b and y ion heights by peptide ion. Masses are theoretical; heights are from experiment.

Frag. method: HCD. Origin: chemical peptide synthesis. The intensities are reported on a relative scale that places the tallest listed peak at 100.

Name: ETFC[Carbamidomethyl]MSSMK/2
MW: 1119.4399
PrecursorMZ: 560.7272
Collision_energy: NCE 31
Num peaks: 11
147.113 33 y1
231.098 21 b2
278.153 16 y2
365.185 25 y3
372.148 15 y6++
445.682 23 y7++
452.217 63 y4
583.258 77 y5
743.288 100 y6
890.357 63 y7
991.405 6 y8

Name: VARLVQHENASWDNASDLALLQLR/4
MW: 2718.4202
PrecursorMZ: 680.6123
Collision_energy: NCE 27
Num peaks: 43
175.119 10 y1
265.176 2 y4++
288.203 16 y2
321.719 5 y5++
357.237 2 y6++
402.746 1 b7++
413.779 3 y7++
416.262 46 y3
464.577 1 b12+++
467.267 3 b8++
502.920 3 b13+++
524.288 3 b9++
529.346 87 y4
539.366 3 b5
540.934 9 b14+++
559.807 9 b10++
564.613 35 b15+++
593.624 6 b16+++
603.323 18 b11++
631.966 6 b17+++
642.430 87 y5
667.425 3 b6
669.661 5 b18+++
693.340 6 b19+++
696.363 10 b12++
713.467 79 y6
731.035 1 b20+++
753.876 37 b13++
804.484 2 b7
810.898 52 b14++
811.415 51 b22+++
826.551 15 y7
846.416 24 b15++
889.932 7 b16++
933.526 2 b8
941.578 17 y8
947.446 100 b17++
1003.988 13 b18++
1028.610 13 y9
1039.506 25 b19++
1096.048 5 b20++
1099.647 1 y10
1118.607 1 b10

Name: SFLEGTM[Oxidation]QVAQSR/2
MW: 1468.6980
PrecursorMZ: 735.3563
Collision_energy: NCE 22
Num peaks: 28
175.119 7 y1
235.108 39 b2
262.151 35 y2
348.192 37 b3
390.210 30 y3
418.208 2 y7++
461.247 63 y4
468.732 1 y8++
477.234 31 b4
497.243 5 y9++
534.256 5 b5
560.315 17 y5
561.764 36 y10++
618.306 100 y11++
635.304 6 b6
688.374 20 y6
691.840 5 y12++
782.339 5 b7
835.409 22 y7
910.398 7 b8
936.457 17 y8
993.478 89 y9
1009.466 27 b9
1080.503 12 b10
1122.521 47 y10
1208.562 13 b11
1235.605 12 y11
1295.594 3 b12